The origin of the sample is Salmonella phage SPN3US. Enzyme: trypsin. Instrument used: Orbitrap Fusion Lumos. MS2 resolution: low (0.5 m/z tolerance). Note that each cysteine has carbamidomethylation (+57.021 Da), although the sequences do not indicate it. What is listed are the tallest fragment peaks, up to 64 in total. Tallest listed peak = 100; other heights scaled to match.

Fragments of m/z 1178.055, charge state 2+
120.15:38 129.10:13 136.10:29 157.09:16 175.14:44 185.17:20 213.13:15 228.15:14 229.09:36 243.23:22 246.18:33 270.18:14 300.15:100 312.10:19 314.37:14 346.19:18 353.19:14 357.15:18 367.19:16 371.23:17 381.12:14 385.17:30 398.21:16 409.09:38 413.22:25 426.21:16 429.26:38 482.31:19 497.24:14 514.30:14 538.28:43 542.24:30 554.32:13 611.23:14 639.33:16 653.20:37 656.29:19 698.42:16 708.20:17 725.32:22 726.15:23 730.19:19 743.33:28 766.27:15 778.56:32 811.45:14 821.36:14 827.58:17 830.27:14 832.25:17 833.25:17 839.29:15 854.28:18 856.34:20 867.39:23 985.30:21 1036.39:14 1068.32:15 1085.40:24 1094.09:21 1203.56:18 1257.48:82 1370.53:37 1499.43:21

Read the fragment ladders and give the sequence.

For the precursor at m/z 1178.055 in charge state 2+, the neutral mass is 2354.095 Da.

y ions: C-terminus first, starting mass water plus a proton (19.018):
y1 175.14: +156.12 = R
y2 246.18: +71.04 = A
y3 409.09: +162.91 = Y
y4 538.28: +129.19 = E
y5 653.20: +114.92 = D
y6 766.27: +113.07 = L/I
y7 867.39: +101.12 = T
y(n) 1085.40: +218.01 = maybe A + F, or A + M(+15.99), or M + S; order not shown
y(n) 1257.48: +172.08 = maybe A + T, or D + G; order not shown
y(n) 1370.53: +113.05 = L/I
y(n) 1499.43: +128.90 = E
Gap between the last y ion and the whole peptide (MH+): 855.67 = an unread stretch

Here is the b series, read from the N-terminus and starting from a proton (1.007):
b2 229.09: +228.08 = maybe D + L/I, or E + V, or M + P, or N + N; order not shown
b3 300.15: +71.06 = A
b4 413.22: +113.07 = L/I
b5 542.24: +129.02 = E
b6 656.29: +114.05 = N
b7 743.33: +87.04 = S
b8 856.34: +113.01 = L/I
b9 985.30: +128.96 = E

These steps get as far as <228.08>ALENSLEL<172.08><218.01>TLDEYAR, leaving the gaps open. L is written for L/I.

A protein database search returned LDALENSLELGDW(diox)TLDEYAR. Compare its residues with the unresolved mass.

228.08 Da is LD, whose residues add up to 228.111.
172.08 Da is GD, whose residues add up to 172.048.
218.01 Da is W(diox), whose residues add up to 218.069.
The peptide's calculated mass is 2354.091 Da.

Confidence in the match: 0.90
Peak identities:
175.14  y1
246.18  y2
409.09  y3
538.28  y4
653.20  y5
766.27  y6
867.39  y7
1085.40  y8
1257.48  y10
1370.53  y11
1499.43  y12
229.09  b2
300.15  b3
413.22  b4
542.24  b5
656.29  b6
743.33  b7
856.34  b8
985.30  b9
157.09  y1-H2O
228.15  y2-H2O
639.33  b6-NH3
725.32  b7-H2O
726.15  b7-NH3
839.29  b8-NH3
385.17  a4
514.30  a5
136.10  imm(Y)